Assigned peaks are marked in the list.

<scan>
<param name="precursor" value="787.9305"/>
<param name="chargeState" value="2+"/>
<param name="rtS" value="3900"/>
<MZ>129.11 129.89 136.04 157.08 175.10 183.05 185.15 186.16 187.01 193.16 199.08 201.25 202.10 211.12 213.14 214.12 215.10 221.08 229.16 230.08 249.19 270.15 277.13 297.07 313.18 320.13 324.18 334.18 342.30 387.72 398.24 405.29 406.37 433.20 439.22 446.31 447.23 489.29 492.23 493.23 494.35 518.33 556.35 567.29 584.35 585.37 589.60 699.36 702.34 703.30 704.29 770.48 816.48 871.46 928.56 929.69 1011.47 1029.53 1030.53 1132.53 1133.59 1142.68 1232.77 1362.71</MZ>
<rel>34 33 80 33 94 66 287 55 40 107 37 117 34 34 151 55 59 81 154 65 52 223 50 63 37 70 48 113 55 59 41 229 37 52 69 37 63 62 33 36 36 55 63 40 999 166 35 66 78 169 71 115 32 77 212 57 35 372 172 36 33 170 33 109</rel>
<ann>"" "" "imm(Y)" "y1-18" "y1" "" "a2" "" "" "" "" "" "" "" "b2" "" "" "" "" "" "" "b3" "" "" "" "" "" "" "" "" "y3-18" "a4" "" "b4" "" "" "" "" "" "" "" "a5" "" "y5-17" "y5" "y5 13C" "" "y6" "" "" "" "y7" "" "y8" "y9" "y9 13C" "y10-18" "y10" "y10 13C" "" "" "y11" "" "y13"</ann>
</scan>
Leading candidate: LVGYITGTADPAQLR (99%)
Modified residues: none
Theoretical neutral mass: 1573.8464 Da
Mass error: +0.0 ppm
Cleavages seen: 10 of 14
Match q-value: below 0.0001
Protein match: Linear gramicidin synthetase subunit D (mps2, Q3L891)
Residues: 470-484
Species: Mycolicibacterium smegmatis
Observed mass: 1573.846 Da

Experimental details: The sample derives from Mycolicibacterium smegmatis. Experimental condition: material: whole cells; medium: Middlebrook 7H9; time: mid-exponential phase (OD600 0.8); genotype: nagA deletion mutant. Digest: trypsin. The mass spectrometer used for acquisition was Orbitrap Fusion. Fragment tolerance: 0.5 m/z.